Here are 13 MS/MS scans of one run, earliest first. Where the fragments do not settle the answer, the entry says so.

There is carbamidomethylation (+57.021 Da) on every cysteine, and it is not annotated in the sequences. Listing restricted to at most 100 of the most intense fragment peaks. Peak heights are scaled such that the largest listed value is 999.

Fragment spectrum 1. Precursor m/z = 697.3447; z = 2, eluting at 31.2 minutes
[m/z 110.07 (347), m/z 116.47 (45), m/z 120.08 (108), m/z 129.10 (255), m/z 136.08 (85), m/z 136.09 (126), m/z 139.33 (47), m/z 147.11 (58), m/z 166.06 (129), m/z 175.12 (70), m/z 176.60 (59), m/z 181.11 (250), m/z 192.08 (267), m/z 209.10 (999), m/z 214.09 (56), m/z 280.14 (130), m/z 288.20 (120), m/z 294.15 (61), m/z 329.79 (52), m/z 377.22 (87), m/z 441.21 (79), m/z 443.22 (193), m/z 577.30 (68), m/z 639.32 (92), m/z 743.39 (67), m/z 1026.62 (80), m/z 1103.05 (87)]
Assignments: 147.11 = y1 +K, 294.15 = y2 +M[Oxidation], 441.21 = y3 +F, 209.10 = b2 +AH, 280.14 = b3 +A, 129.10 = y1-H2O, 377.22 = y3-CH4SO, 577.30 = y5-CH4SO, 181.11 = a2, 110.07 = imm H, 120.08 = imm F
Ranked matches:
1) AHASTATIAEFM[Oxidation]K (good)
Backbone bonds with an ion: 5 of 12 | Protein: Phosphoglycerate kinase (pgk, A0A0B7GTT2) | Residues: 174-186 | Order not shown by the fragments: A1-H2, S4-E10

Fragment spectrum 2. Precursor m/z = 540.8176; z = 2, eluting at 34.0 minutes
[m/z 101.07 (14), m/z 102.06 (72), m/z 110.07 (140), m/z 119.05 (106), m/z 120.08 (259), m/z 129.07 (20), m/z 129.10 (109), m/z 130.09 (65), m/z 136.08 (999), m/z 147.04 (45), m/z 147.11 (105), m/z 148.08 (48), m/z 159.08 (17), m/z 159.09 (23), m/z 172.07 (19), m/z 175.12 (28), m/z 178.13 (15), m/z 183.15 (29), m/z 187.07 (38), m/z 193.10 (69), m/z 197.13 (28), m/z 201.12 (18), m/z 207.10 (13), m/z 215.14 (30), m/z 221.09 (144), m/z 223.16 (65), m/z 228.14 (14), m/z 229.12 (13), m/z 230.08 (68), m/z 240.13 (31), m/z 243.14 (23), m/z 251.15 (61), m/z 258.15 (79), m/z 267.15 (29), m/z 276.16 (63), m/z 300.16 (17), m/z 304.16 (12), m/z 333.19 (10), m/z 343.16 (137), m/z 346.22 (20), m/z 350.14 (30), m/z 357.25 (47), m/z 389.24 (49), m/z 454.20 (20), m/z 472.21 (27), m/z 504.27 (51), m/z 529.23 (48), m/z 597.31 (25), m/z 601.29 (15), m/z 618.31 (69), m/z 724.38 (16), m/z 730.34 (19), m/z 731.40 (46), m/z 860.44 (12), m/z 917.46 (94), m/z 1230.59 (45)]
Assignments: 147.11 = y1 +K, 357.25 = y3 +PI, 251.15 = b2 +HL, 724.38 = b6, 129.10 = y1-H2O, 130.09 = y1-NH3, 346.22 = b3-H2O, 223.16 = a2, 101.07 = imm Q, 110.07 = imm H
Ranked matches:
1) HLLMTQPIK (good)
Backbone bonds with an ion: 3 of 8 | Order not shown by the fragments: H1-L2, L3-Q6, P7-I8
Likely also present: YGEINDIEK [z=2] - 221.09 = b2, 276.16 = y2, 350.14 = b3, 389.24 = y3, 504.27 = y4, 618.31 = y5, 731.40 = y6, 860.44 = y7, 917.46 = y8

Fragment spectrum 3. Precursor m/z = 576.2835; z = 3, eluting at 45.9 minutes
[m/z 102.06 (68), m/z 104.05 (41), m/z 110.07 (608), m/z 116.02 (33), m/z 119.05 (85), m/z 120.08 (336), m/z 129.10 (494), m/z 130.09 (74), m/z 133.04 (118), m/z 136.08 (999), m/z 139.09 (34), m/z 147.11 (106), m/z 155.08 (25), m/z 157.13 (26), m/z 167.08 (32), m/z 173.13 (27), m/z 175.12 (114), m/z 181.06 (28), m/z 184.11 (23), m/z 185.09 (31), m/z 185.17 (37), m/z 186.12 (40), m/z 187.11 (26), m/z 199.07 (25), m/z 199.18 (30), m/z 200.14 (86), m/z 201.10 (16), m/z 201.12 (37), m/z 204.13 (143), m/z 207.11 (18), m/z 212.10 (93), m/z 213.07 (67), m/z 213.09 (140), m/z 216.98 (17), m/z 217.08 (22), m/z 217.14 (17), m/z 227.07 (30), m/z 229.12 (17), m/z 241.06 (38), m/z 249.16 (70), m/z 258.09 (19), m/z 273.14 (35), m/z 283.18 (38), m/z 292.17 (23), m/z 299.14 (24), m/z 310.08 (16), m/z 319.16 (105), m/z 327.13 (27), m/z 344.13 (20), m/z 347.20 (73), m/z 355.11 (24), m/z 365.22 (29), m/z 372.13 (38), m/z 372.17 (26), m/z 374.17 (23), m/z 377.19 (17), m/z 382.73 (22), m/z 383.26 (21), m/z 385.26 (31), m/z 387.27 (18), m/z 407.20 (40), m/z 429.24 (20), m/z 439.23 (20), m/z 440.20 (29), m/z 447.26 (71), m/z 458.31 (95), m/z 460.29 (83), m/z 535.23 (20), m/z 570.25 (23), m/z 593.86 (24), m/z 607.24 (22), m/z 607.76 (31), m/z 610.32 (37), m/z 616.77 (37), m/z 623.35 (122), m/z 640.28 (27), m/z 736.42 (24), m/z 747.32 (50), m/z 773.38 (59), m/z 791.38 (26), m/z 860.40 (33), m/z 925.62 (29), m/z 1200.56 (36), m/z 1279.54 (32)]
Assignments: 175.12 = y1 +R, 347.20 = y3 +AT, 460.29 = y4 +I, 623.35 = y5 +Y, 374.17 = b7(2+), 227.07 = b2-H2O, 102.06 = a1, 217.08 = a2, 283.18 = internal PGK, 136.08 = imm Y
Ranked matches:
1) EDPGKGYDELYIATR (good)
Backbone bonds with an ion: 5 of 14 | Protein: Glutamyl-tRNA(Gln) amidotransferase subunit A (gatA, A0A0B7GXQ5) | Residues: 340-354 | Order not shown by the fragments: E1-Y7, D8-L10, A13-T14

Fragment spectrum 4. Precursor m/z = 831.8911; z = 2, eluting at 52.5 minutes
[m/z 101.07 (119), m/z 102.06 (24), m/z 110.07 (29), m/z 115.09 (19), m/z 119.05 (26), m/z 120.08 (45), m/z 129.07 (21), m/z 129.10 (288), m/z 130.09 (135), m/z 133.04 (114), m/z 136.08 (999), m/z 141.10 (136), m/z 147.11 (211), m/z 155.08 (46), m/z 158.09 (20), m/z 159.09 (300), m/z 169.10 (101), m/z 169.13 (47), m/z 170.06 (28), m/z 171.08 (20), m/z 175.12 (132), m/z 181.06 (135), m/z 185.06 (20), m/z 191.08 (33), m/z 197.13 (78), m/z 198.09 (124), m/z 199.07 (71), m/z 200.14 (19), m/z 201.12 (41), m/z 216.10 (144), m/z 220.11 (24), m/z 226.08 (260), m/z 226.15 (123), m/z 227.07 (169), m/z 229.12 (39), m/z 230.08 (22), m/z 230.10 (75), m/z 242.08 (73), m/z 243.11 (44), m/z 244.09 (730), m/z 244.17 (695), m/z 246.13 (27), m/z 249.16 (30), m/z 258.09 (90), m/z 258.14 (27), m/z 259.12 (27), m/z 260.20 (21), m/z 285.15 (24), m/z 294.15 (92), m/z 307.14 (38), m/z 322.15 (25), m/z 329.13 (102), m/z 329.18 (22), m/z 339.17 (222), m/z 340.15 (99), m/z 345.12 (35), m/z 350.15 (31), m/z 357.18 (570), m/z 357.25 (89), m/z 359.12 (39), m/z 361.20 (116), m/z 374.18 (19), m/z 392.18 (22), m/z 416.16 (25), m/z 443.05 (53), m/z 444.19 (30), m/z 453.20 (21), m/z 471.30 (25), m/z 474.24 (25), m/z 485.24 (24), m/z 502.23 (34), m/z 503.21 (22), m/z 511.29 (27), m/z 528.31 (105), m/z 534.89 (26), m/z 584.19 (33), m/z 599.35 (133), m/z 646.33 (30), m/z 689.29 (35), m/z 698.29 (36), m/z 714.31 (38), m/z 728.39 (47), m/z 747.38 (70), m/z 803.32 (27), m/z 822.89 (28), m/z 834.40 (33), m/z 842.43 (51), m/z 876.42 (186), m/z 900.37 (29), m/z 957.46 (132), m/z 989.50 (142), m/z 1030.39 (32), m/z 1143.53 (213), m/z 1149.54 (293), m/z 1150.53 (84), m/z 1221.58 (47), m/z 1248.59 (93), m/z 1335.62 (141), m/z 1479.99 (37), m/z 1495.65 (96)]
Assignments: 147.11 = y1 +K, 244.17 = y2 +P, 357.25 = y3 +L, 471.30 = y4 +N, 528.31 = y5 +G, 599.35 = y6 +A, 728.39 = y7 +E, 842.43 = y8 +N, 957.46 = y9 +D, 1143.53 = y10 +W, 244.09 = b2 +QD, 357.18 = b3 +L, 129.10 = y1-H2O, 130.09 = y1-NH3, 226.15 = y2-H2O, 511.29 = y5-NH3, 226.08 = b2-H2O, 227.07 = b2-NH3, 339.17 = b3-H2O, 340.15 = b3-NH3, 502.23 = b4-H2O, 503.21 = b4-NH3, 689.29 = b5-NH3, 803.32 = b6-H2O, 101.07 = a1, 216.10 = a2, 329.18 = a3, 822.89 = precursor-H2O(2+), 129.07 = internal AG, 201.12 = internal DL-CO, 229.12 = internal DL, 230.08 = internal DN, 243.11 = internal AGN, 285.15 = internal GNL, 359.12 = internal DNE, 392.18 = internal DLY, 102.06 = imm E, 136.08 = imm Y, 159.09 = imm W
Ranked matches:
1) QDLYWDNEAGNLPK (firm)
Backbone bonds with an ion: 12 of 13 | Order not shown by the fragments: Q1-D2
Likely also present: APCSVCIETGVEWR [z=2] - 169.10 = b2, 175.12 = y1, 329.13 = b3, 361.20 = y2, 416.16 = b4, 646.33 = y5, 747.38 = y6, 989.50 = y8, 1149.54 = y9

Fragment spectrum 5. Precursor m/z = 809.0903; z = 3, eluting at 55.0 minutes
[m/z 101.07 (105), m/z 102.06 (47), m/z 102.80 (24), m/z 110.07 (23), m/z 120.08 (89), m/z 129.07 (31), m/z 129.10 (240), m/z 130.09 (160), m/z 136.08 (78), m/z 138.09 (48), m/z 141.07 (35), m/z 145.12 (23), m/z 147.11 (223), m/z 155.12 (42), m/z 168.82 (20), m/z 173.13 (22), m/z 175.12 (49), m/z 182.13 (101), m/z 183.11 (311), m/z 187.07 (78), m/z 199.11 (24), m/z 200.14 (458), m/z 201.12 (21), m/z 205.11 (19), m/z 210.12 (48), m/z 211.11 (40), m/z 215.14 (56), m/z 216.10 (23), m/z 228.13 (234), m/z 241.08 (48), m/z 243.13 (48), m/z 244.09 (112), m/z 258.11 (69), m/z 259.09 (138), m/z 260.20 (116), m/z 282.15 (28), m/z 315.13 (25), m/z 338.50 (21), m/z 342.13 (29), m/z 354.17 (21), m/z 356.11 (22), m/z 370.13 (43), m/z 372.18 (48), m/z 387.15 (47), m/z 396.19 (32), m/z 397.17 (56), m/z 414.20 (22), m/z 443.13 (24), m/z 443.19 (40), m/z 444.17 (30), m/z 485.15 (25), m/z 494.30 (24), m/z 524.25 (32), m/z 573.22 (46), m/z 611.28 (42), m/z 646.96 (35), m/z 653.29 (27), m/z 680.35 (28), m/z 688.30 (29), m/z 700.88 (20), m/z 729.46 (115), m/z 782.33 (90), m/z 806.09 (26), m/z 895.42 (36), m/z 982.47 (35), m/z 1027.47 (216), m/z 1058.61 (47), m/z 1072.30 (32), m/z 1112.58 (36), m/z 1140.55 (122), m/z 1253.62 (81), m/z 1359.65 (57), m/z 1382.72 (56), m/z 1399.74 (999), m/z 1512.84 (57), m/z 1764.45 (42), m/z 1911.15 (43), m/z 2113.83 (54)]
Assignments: 147.11 = y1 +K, 260.20 = y2 +I, 729.46 = y6, 1058.61 = y9 +TLD, 1399.74 = y12 +PED, 1512.84 = y13 +L, 228.13 = b2 +QV, 414.20 = b4 +AD, 129.10 = y1-H2O, 130.09 = y1-NH3, 1382.72 = y12-NH3, 210.12 = b2-H2O, 211.11 = b2-NH3, 282.15 = b3-NH3, 396.19 = b4-H2O, 397.17 = b4-NH3, 524.25 = b5-H2O, 653.29 = b6-H2O, 782.33 = b7-H2O, 895.42 = b8-H2O, 982.47 = b17-H2O(2+), 101.07 = a1, 200.14 = a2, 187.07 = internal AD, 215.14 = internal TL, 216.10 = internal DQ-CO, 241.08 = internal EE-H2O, 243.13 = internal EI, 244.09 = internal DQ, 258.11 = internal QE, 259.09 = internal EE, 315.13 = internal ADQ, 342.13 = internal PED, 372.18 = internal EEI, 387.15 = internal QEE, 444.17 = internal ADQE, 102.06 = imm E
Ranked matches:
1) QVADQEEILPEDTLDREAIIK (good)
Backbone bonds with an ion: 8 of 20 | Protein: DEAD/DEAH box helicase (FUT82_12490, A0AAE6M970) | Residues: 543-563 | Order not shown by the fragments: Q1-V2, A3-D4, Q5-I8, P10-D12, T13-D15, R16-I19

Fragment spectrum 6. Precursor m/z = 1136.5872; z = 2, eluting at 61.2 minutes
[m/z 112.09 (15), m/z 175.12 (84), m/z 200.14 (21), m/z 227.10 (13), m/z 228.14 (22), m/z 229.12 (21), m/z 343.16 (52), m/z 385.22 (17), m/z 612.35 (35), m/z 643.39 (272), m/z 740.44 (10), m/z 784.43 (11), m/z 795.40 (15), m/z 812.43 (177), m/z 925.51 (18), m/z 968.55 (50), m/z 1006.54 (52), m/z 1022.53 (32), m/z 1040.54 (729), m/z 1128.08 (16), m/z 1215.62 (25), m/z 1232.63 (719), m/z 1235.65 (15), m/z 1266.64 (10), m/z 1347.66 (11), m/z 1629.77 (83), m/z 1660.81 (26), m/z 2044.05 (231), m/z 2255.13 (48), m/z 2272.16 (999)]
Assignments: 175.12 = y1 +R, 643.39 = y5, 1006.54 = y8 +TFD, 1232.63 = y10 +PE, 1347.66 = y11 +D, 795.40 = y13(2+) +EI, 1660.81 = y14 +A, 2044.05 = y17 +NLR, 1022.53 = y17(2+), 229.12 = b2 +ID, 343.16 = b3 +N, 612.35 = b5 +LR, 812.43 = b7 +AE, 925.51 = b8 +I, 1040.54 = b9 +D, 1266.64 = b11 +PE, 1629.77 = b14 +TFD, 385.22 = y3-NH3, 1215.62 = y10-NH3, 784.43 = a7, 1128.08 = precursor-NH3(2+), 2272.16 = precursor, 200.14 = internal NL-CO, 227.10 = internal PE, 228.14 = internal NL, 112.09 = imm R-NH3
Ranked matches:
1) IDNLRAEIDPETFDQLNIR (firm)
Backbone bonds with an ion: 10 of 18 | Protein: Cytoplasmic filament protein A (cfpA, Q9RR47) | Residues: 303-321 | Order not shown by the fragments: I1-D2, L4-R5, P10-E11, T12-D14, Q15-I18

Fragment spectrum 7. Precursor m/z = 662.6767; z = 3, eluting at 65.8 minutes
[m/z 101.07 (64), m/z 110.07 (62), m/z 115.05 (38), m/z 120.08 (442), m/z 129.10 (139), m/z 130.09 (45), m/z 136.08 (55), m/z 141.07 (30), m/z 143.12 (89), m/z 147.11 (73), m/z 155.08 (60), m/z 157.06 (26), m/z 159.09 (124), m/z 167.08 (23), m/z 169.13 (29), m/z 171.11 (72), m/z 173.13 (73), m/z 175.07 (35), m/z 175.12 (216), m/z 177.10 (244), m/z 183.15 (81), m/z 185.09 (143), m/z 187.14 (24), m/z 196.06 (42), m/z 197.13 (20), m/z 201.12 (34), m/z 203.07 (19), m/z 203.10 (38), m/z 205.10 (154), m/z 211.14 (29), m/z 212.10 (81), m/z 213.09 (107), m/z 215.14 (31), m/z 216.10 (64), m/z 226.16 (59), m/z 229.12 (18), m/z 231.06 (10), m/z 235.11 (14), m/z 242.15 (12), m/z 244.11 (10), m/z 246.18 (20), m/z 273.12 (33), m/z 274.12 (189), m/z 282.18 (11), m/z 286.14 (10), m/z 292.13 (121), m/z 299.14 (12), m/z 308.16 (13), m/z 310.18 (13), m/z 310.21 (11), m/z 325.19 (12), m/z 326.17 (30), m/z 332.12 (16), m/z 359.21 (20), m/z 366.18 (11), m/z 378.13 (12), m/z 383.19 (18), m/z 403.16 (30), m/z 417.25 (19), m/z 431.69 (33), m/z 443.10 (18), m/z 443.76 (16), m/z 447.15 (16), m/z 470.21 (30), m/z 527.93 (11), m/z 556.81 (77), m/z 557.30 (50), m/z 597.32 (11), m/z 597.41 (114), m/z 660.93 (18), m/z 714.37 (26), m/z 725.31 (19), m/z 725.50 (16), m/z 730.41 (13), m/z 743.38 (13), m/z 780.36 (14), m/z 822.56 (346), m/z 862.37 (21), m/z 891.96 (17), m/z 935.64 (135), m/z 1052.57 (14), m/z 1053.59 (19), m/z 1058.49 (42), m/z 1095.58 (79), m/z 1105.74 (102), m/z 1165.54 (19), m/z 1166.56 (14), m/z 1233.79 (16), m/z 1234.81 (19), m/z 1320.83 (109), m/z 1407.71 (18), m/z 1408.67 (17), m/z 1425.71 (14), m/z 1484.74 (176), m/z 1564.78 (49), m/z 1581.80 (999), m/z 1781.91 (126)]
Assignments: 175.12 = y1 +R, 417.25 = y3 +LE, 730.41 = y6 +LAE, 443.76 = y7(2+) +R, 556.81 = y9(2+) +PE, 714.37 = y11(2+) +WE, 1484.74 = y12 +G, 1581.80 = y13 +P, 1781.91 = y15 +SL, 205.10 = b2 +GF, 292.13 = b3 +S, 1095.58 = y9-NH3, 1564.78 = y13-NH3, 274.12 = b3-H2O, 177.10 = a2, 155.08 = internal PG, 173.13 = internal SL-CO, 183.15 = internal LP-CO, 201.12 = internal SL, 211.14 = internal LP, 235.11 = internal FS, 244.11 = internal GW, 470.21 = internal PGWE, 120.08 = imm F, 159.09 = imm W
Ranked matches:
1) GFSLPGWEPERLAELER (firm)
Backbone bonds with an ion: 10 of 16 | Protein: Mannonate dehydratase (uxuA, A0A0B7H3E3) | Residues: 152-168 | Order not shown by the fragments: G1-F2, W7-E8, P9-E10, L12-E14, L15-E16
Likely also present: DPLGTAISQGILPKPVIIR [z=3] - 213.09 = b2, 326.17 = b3, 383.19 = b4, 597.41 = y5, 725.50 = y6, 822.56 = y7, 935.64 = y8, 1105.74 = y10

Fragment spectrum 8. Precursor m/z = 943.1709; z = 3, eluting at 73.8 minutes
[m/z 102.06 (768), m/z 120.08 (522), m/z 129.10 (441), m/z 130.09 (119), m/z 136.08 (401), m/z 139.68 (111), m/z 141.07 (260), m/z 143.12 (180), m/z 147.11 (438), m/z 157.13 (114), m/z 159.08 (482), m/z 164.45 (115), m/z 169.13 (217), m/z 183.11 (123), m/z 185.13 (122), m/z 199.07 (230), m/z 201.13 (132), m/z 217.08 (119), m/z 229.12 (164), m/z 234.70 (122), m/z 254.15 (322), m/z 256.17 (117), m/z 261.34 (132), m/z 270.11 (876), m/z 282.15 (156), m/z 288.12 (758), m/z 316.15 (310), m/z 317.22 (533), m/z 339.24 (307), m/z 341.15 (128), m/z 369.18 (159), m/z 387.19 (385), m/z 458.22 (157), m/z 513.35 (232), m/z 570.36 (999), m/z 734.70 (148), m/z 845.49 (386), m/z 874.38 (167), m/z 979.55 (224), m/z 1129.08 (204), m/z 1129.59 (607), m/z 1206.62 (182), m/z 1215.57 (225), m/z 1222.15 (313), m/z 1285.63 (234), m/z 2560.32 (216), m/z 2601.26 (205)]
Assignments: 147.11 = y1 +K, 317.22 = y3 +GL, 513.35 = y5 +PV, 570.36 = y6 +G, 845.49 = y9 +GFA, 1129.08 = y23(2+), 159.08 = b2 +AS, 288.12 = b3 +E, 387.19 = b4 +V, 458.22 = b5 +A, 1129.59 = b23(2+), 1206.62 = b25(2+) +GP, 129.10 = y1-H2O, 130.09 = y1-NH3, 141.07 = b2-H2O, 270.11 = b3-H2O, 369.18 = b4-H2O, 157.13 = internal AL-CO, 185.13 = internal AL, 199.07 = internal SE-H2O, 201.13 = internal EV-CO, 217.08 = internal SE, 229.12 = internal EV, 254.15 = internal GPV, 256.17 = internal ALA, 316.15 = internal SEV, 102.06 = imm E, 120.08 = imm F
Ranked matches:
1) ASEVALADDADVERITGAVVGFAGPVGLK (good)
Backbone bonds with an ion: 11 of 28 | Protein: Proline--tRNA ligase (proS, A0A0B7H3D2) | Residues: 318-346 | Order not shown by the fragments: A1-S2, A7-V20, G21-A23, G27-L28

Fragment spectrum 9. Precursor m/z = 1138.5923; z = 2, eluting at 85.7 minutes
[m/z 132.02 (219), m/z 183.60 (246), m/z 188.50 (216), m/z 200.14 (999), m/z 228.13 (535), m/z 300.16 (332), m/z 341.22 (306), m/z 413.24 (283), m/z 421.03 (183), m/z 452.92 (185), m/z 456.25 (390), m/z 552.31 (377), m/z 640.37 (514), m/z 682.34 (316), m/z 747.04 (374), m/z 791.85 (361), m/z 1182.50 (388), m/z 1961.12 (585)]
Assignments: 228.13 = b2 +NL, 341.22 = b3 +L, 456.25 = b4 +D, 640.37 = b6 +IA, 552.31 = b5-NH3, 200.14 = a2, 300.16 = internal DIA, 413.24 = internal LDIA
Ranked matches:
1) NLLDIAIVEAANEELDTASFK (tentative)

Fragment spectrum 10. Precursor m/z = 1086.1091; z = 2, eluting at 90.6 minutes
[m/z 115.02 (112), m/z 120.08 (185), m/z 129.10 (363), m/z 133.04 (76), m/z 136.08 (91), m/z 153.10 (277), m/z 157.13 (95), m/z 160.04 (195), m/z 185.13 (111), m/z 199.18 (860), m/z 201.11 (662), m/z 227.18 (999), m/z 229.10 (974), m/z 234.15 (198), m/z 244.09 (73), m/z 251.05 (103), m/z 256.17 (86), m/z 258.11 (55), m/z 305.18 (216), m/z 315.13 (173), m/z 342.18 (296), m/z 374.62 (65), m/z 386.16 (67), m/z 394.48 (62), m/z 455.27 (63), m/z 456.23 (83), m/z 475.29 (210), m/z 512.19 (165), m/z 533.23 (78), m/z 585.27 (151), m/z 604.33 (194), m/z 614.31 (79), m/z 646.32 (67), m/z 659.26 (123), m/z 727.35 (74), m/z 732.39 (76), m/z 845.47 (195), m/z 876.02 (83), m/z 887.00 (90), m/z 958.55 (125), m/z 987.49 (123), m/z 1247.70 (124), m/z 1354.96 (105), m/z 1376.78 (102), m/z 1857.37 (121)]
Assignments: 234.15 = y2 +SK, 305.18 = y3 +A, 475.29 = y5 +GI, 604.33 = y6 +E, 732.39 = y7 +Q, 845.47 = y8 +L, 958.55 = y9 +I, 1247.70 = y12 +AAF, 227.18 = b2 +IL, 129.10 = y1-H2O, 199.18 = a2, 315.13 = internal NEA, 342.18 = internal IPM, 386.16 = internal NEAA, 455.27 = internal LIPM, 456.23 = internal PMIN, 120.08 = imm F
Ranked matches:
1) ILIPMINEAAFILQEGIASK (good)
Backbone bonds with an ion: 9 of 19 | Protein: 3-hydroxybutyryl-CoA dehydrogenase (hbd, A0A0B7GU11) | Residues: 187-206 | Order not shown by the fragments: I3-E8, A9-F11, G16-I17, S19-K20

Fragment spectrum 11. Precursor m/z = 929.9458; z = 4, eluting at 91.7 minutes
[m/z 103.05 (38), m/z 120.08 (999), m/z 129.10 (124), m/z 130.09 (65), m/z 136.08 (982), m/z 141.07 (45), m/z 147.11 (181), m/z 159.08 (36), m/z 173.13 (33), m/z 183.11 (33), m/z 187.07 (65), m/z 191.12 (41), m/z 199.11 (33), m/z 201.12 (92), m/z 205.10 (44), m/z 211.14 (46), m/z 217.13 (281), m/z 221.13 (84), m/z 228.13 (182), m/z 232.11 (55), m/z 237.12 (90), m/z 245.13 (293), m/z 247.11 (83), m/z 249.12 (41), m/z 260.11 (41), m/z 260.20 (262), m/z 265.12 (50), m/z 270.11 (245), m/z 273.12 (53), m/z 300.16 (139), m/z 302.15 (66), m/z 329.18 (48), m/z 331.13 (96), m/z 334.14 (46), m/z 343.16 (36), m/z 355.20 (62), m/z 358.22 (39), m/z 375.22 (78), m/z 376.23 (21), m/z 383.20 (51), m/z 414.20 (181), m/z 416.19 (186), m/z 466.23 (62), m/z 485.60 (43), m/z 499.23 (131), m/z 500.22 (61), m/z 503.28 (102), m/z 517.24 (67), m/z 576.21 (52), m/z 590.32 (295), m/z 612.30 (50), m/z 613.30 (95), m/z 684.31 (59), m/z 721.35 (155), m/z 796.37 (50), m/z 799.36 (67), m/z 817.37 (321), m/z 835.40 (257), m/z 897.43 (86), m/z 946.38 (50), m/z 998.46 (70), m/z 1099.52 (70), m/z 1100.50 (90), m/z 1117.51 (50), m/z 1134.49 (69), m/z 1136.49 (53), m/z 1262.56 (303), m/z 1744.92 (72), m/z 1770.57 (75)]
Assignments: 147.11 = y1 +K, 260.20 = y2 +I, 375.22 = y3 +D, 503.28 = y5 +GA, 590.32 = y6 +S, 721.35 = y7 +M, 835.40 = y8 +N, 998.46 = y9 +Y, 1099.52 = y10 +T, 1262.56 = y11 +Y, 187.07 = b2 +AD, 300.16 = b3 +I, 414.20 = b4 +N, 796.37 = b8, 897.43 = b9 +T, 129.10 = y1-H2O, 130.09 = y1-NH3, 817.37 = y8-H2O, 159.08 = a2, 205.10 = internal FG, 211.14 = internal LP, 217.13 = internal PF-CO, 221.13 = internal TF-CO, 228.13 = internal IN, 237.12 = internal YT-CO, 245.13 = internal PF, 247.11 = internal YT-H2O, 249.12 = internal TF, 265.12 = internal YT, 270.11 = internal PGD, 273.12 = internal GNT, 302.15 = internal PFG, 329.18 = internal NTL, 331.13 = internal SGAD, 334.14 = internal FAD, 343.16 = internal DIN, 358.22 = internal FLP, 416.19 = internal PFGN, 517.24 = internal PFGNT, 120.08 = imm F, 136.08 = imm Y
Ranked matches:
1) ADINPGDITFADAYTFLPFGNTLYTYNMSGADIK (good)
Backbone bonds with an ion: 15 of 33 | Protein: NAD nucleotidase (nadN, A0AAE6ISJ6) | Residues: 438-471 | Order not shown by the fragments: A1-D2, P5-I8, F10-L23, G30-A31

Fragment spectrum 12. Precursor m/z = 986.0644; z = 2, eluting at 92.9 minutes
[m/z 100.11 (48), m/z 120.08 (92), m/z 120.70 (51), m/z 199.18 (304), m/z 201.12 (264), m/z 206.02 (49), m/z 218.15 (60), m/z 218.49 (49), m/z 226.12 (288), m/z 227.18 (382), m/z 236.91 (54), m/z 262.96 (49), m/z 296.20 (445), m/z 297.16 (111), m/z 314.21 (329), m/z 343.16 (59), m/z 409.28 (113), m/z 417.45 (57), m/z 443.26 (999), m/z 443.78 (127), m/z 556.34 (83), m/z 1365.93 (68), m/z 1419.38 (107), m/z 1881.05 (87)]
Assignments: 218.15 = y2 +AK, 443.26 = y4 +PQ, 556.34 = y5 +L, 227.18 = b2 +LL, 314.21 = b3 +S, 201.12 = y2-NH3, 296.20 = b3-H2O, 409.28 = b4-H2O, 199.18 = a2, 226.12 = internal PQ, 297.16 = internal PQA, 120.08 = imm F
Ranked matches:
1) LLSLINDFADLLSLPQAK (good)
Backbone bonds with an ion: 5 of 17 | Protein: Bacteriohemerythrin (FUT82_15300, A0A0B7GXH7) | Residues: 27-44 | Order not shown by the fragments: L4-S13, P15-Q16, A17-K18

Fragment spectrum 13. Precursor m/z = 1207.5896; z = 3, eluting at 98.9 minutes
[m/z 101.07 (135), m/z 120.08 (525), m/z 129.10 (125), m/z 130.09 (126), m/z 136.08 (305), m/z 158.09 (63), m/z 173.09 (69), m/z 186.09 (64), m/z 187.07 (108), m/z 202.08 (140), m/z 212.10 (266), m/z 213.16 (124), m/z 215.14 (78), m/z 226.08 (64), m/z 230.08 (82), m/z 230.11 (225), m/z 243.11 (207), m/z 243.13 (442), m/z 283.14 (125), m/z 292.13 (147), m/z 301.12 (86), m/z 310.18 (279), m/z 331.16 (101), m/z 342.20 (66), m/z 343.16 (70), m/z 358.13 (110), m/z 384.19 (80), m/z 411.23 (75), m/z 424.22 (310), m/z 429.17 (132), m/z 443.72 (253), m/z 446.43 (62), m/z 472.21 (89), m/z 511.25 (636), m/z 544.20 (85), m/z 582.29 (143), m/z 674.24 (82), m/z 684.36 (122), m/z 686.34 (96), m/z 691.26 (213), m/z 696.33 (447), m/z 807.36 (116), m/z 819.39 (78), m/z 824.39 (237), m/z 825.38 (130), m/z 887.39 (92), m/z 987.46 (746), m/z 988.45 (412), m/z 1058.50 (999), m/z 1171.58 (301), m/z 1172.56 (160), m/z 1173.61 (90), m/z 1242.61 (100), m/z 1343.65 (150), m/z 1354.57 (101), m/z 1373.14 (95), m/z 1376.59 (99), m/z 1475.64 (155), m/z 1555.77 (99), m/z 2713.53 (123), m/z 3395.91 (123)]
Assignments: 310.18 = y2 +YK, 424.22 = y3 +N, 511.25 = y4 +S, 582.29 = y5 +A, 696.33 = y6 +N, 824.39 = y7 +Q, 987.46 = y8 +Y, 1058.50 = y9 +A, 1171.58 = y10 +L, 1242.61 = y11 +A, 1343.65 = y12 +T, 187.07 = b2 +AD, 301.12 = b3 +N, 429.17 = b4 +Q, 544.20 = b5 +D, 691.26 = b6 +F, 1376.59 = b12, 1475.64 = b13 +V, 129.10 = y1-H2O, 130.09 = y1-NH3, 807.36 = y7-NH3, 674.24 = b6-NH3, 887.39 = b8-H2O, 158.09 = internal NA-CO, 173.09 = internal AT, 186.09 = internal NA, 202.08 = internal SN, 212.10 = internal TQ-H2O, 213.16 = internal VL, 215.14 = internal TL, 230.08 = internal DN, 230.11 = internal TQ, 243.11 = internal NQ, 243.13 = internal LE, 292.13 = internal YQ, 331.16 = internal TQT, 342.20 = internal LEV, 343.16 = internal LND, 358.13 = internal DNQ, 472.21 = internal NDLE, 101.07 = imm Q, 120.08 = imm F, 136.08 = imm Y
Ranked matches:
1) ADNQDFTLNDLEVLELFATQTALAYQNASNYK (firm)
Backbone bonds with an ion: 18 of 31 | Protein: GAF domain-containing protein (FUT82_07225, A0A0B7GTQ0) | Residues: 142-173 | Order not shown by the fragments: A1-D2, T7-E12, L14-Q20, Y31-K32

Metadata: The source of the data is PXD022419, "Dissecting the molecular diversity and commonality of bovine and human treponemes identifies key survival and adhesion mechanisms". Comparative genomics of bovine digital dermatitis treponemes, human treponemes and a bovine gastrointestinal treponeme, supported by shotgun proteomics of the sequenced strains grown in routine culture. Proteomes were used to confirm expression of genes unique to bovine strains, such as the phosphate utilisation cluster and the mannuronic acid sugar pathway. Sample details: material: cell pellet. Digestion protease: trypsin. These spectra were measured on Q Exactive.